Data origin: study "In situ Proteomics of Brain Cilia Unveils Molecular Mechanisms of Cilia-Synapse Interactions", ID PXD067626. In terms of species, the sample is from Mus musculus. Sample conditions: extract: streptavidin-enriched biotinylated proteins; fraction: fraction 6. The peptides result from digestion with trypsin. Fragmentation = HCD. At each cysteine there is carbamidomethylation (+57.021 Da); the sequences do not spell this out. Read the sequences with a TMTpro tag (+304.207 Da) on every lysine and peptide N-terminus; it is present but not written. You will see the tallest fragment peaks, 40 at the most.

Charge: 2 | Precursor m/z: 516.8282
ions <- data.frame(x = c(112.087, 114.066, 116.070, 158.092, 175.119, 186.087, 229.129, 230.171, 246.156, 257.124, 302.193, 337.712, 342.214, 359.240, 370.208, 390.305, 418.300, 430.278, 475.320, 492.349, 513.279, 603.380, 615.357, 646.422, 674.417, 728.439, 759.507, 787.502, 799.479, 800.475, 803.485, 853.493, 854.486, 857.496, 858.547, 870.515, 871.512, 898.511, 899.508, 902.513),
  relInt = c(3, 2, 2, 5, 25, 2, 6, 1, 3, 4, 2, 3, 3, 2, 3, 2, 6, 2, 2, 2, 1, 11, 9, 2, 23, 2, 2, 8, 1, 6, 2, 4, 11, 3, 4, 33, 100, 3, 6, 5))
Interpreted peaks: y1 = 175.119; y2 = 246.156; y3 = 359.240; y4 = 430.278; y6 = 615.357; b1 = 418.300; b2 = 475.320; b3 = 603.380; b4 = 674.417; b5 = 787.502; y1-NH3 = 158.092; y2-NH3 = 229.129; y3-NH3 = 342.214; a1 = 390.305; a4 = 646.422; a5 = 759.507; int GQA = 257.124; int GQAI = 370.208; imm R-NH3 = 112.087
Hits:
1. IGQAIAR [0.99]
Mods: only the fixed ones | Elemental formula: C39[13C]7H82N12[15N]2O12 | Precursor mass error: +0.6 ppm | Bonds covered: 6 of 6 | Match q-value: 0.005 | Protein match: Glyoxylate reductase/hydroxypyruvate reductase (Grhpr, Q91Z53) | Protein's organism: Mus musculus | Precursor neutral mass: 1031.642 Da | Order not fixed by the main ion series: none